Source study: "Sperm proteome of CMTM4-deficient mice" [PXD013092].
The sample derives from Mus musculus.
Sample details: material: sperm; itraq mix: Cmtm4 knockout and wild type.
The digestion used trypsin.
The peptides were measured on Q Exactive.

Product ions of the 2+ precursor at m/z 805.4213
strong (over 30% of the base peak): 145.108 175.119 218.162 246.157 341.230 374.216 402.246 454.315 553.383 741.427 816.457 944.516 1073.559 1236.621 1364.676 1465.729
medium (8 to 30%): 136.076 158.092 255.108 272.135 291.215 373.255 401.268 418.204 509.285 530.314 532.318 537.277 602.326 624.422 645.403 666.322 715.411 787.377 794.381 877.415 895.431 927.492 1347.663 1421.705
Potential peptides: {"(+144.10)-TQYEQTLAELNR": "confident"}
Formula: C66[13C]3H112N19[15N]O24 | Explained intensity: 64% | Organism: Mus musculus | Order not shown by the fragments: A8-E9, L10-N11
Ions assigned:
136.076  immonium Y
145.108  intact tag
158.092  y1-NH3
175.119  y1
218.162  a1
246.157  b1
272.135  y2-NH3
374.216  b2
402.246  y3
509.285  a3
537.277  b3
602.326  y5
666.322  b4
715.411  y6
794.381  b5
816.457  y7
877.415  b6-H2O
895.431  b6
927.492  y8-NH3
944.516  y8
1073.559  y9
1236.621  y10
1347.663  y11-NH3
1364.676  y11